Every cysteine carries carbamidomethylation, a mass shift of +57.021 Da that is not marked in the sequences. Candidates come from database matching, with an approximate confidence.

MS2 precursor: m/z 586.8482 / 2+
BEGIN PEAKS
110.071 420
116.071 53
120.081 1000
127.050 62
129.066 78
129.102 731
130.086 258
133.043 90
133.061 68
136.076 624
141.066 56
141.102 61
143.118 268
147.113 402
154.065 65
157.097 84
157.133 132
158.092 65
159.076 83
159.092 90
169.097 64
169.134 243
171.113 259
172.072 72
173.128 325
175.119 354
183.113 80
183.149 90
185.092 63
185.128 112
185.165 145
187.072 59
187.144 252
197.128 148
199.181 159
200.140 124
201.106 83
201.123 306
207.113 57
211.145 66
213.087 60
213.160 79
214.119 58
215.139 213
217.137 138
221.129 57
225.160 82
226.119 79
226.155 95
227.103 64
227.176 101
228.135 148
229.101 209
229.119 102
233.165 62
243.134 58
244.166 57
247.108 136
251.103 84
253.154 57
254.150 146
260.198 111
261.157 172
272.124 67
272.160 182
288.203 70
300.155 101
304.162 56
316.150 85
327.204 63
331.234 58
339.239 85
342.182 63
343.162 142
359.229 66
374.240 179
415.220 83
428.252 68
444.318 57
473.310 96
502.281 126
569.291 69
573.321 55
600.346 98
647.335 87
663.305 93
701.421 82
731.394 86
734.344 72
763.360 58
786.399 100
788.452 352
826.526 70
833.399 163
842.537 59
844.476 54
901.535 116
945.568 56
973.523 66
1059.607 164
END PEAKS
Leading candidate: IGTLSDIVLNK - high
PTMs: none | Chemical formula: C52H93N13O17 | Calculated monoisotopic mass: 1171.6812 Da | Precursor error: +0.5 ppm | Share of listed intensity explained: 28% | Peptide ends: one end was not made by the enzyme | Residues the ladder does not order: D6-I7
Assigned peaks: 129.102 (y1-H2O); 147.113 (y1); 788.452 (y7); 143.118 (a2); 171.113 (b2); 130.086 (y1-NH3); 272.160 (b3); 374.240 (y3); 261.157 (y2); 1059.607 (y10); 254.150 (b3-H2O); 901.535 (y8); 473.310 (y4); 316.150 (internal LSD); 415.220 (internal SDIV); 701.421 (y6); 569.291 (b6-H2O); 327.204 (internal VLN); 244.166 (a3)

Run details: The proteins had been digested by trypsin. Mass spectrometer Orbitrap Exploris 480, fragmentation HCD.